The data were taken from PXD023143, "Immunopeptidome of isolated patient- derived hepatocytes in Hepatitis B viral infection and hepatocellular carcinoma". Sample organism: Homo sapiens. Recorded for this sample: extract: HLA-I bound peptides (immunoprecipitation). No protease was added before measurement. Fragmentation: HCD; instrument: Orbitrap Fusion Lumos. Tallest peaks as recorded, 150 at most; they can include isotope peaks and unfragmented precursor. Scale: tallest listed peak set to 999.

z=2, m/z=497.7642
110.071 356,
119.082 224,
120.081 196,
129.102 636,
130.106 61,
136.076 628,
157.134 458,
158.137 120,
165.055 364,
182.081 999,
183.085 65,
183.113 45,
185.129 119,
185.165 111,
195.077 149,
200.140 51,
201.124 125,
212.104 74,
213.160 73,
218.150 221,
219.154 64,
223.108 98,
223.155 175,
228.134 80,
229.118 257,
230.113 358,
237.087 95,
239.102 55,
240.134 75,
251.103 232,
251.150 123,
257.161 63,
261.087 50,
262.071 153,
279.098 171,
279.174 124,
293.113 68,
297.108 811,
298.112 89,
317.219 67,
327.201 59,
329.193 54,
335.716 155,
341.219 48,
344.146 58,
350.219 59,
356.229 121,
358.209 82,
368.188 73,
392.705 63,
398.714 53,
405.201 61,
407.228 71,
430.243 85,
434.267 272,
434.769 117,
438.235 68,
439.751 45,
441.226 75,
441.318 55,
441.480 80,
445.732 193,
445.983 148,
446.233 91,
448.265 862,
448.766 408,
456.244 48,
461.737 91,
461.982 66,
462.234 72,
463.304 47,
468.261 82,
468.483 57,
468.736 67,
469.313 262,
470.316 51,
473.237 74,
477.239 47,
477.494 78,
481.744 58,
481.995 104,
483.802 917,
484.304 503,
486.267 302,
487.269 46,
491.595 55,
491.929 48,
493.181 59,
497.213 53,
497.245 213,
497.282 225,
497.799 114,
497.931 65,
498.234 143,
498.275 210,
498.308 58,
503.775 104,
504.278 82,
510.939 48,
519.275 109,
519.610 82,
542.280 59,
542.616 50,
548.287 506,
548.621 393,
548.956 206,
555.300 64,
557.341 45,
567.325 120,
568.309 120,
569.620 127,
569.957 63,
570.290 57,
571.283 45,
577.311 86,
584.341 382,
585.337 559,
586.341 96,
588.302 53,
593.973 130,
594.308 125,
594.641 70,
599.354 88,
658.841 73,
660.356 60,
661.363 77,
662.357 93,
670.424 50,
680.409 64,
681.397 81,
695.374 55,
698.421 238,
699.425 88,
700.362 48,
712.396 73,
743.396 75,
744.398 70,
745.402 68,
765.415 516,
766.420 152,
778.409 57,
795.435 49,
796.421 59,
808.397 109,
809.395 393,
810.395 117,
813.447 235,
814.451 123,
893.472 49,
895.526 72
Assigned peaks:
* 182.081 = y1 +Y
* 297.108 = y2 +D
* 765.415 = y6
* 893.472 = y7 +Q
* 230.113 = b2 +TQ
* 358.209 = b3 +K
* 486.267 = b4 +Q
* 585.337 = b5 +V
* 698.421 = b6 +L
* 813.447 = b7 +D
* 407.228 = b7 2+
* 279.098 = y2-H2O
* 438.235 = y7-H2O 2+
* 212.104 = b2-H2O
* 468.261 = b4-H2O
* 567.325 = b5-H2O
* 568.309 = b5-NH3
* 680.409 = b6-H2O
* 681.397 = b6-NH3
* 795.435 = b7-H2O
* 796.421 = b7-NH3
* 398.714 = b7-NH3 2+
* 557.341 = a5
* 670.424 = a6
* 341.219 = QVL internal
* 356.229 = KQV internal
* 456.244 = QVLD internal
* 469.313 = KQVL internal
* 136.076 = imm Y
* 183.085 = y1 isotope
* 298.112 = y2 isotope
* 470.316 = KQVL internal isotope
* 487.269 = b4 isotope
* 586.341 = b5 isotope
* 699.425 = b6 isotope
* 766.420 = y6 isotope
* 814.451 = b7 isotope
Putative peptide: TQKQVLDY (probable, 95%); else TQKQLVDY (unlikely, 5%)
Another sequence also explains some of the peaks.
Error: +0.7 ppm
Intensity explained: 31%
Bonds covered: 7 of 7
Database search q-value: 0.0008
Protein: FERM, ARHGEF and pleckstrin domain-containing protein 1 (FARP1, Q9Y4F1)
Position in protein: 343-350
Taxon: Homo sapiens
Order taken from the database: none